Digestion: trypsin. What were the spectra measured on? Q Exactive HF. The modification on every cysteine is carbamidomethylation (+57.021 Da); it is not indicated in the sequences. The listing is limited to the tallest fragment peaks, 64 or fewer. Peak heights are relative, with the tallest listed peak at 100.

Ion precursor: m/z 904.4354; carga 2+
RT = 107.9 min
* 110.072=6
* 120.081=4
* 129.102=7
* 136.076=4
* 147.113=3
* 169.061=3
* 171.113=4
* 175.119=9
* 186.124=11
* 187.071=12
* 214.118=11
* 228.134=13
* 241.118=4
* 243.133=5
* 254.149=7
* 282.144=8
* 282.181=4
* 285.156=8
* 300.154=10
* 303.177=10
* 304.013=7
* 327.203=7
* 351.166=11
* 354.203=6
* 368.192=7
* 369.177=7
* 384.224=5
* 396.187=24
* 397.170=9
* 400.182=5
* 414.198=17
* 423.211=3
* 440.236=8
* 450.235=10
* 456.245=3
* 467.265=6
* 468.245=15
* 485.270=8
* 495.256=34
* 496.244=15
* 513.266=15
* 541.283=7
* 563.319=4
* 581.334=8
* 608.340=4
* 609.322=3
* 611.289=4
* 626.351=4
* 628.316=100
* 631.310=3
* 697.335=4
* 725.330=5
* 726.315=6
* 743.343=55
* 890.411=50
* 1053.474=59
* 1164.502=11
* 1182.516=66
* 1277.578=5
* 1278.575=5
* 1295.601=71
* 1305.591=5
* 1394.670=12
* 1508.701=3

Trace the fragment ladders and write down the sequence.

Taking the precursor at m/z 904.4354 with its charge of 2+, we get a neutral mass of 1806.856 Da.

With water plus a proton (19.018) as the starting point, the y ladder from the C-terminus reads:
y1 175.119: +156.101 = R
y 303.177: +128.058 = a gap that fits Q, or A + G (order open)
y 440.236: +137.059 = H
y 541.283: +101.047 = T
y 628.316: +87.033 = S
y 743.343: +115.027 = possibly D
y 890.411: +147.068 = F
y 1053.474: +163.063 = Y
y 1182.516: +129.042 = E
y 1295.601: +113.085 = L/I
y 1394.670: +99.069 = V
y 1508.701: +114.031 = N
Delta (MH+ - last y): 299.16 = a gap that fits L/I + W (order open)

From the N-terminus, the b series, with one proton (1.007) as its origin:
b 187.071: +186.064 = a gap that fits W, or A + D, or E + G (order open)
b 300.154: +113.083 = L/I
b 414.198: +114.044 = N
b 513.266: +99.068 = V
b 626.351: +113.085 = L/I

What the steps support is {186.064}LNVLEYF{115.027}STH{128.058}R; they leave the rest open. L is written for L/I.

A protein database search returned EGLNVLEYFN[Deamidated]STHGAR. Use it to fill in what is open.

- EG: calculated 186.064, observed 186.064
- N[Deamidated]: calculated 115.027, observed 115.027
- GA: calculated 128.059, observed 128.058
Calculated mass 1806.854 Da; observed 1806.856 Da.

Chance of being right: 0.99
Assigned peaks: immonium H = 110.072, immonium F = 120.081, immonium Y = 136.076, b2-H2O+ = 169.061, int. GL = 171.113, y1+ = 175.119, int. NV-CO = 186.124, b2+ = 187.071, int. NV = 214.118, int. LN = 228.134, int. LE = 243.133, b3-H2O+ = 282.144, int. GLN = 285.156, b3+ = 300.154, y3+ = 303.177, int. LNV = 327.203, int. GLNV = 384.224, b4-H2O+ = 396.187, b4-NH3+ = 397.170, b4+ = 414.198, y4-NH3+ = 423.211, y4+ = 440.236, int. NVLE = 456.245, a5+ = 485.270, b5-H2O+ = 495.256, b5-NH3+ = 496.244, b5+ = 513.266, y5+ = 541.283, b6-H2O+ = 608.340, b6-NH3+ = 609.322, y6-NH3+ = 611.289, b6+ = 626.351, y6+ = 628.316, y7-H2O+ = 725.330, y7-NH3+ = 726.315, y7+ = 743.343, y8+ = 890.411, y9+ = 1053.474, y10-H2O+ = 1164.502, y10+ = 1182.516, y11-H2O+ = 1277.578, y11-NH3+ = 1278.575, y11+ = 1295.601, y12+ = 1394.670, y13+ = 1508.701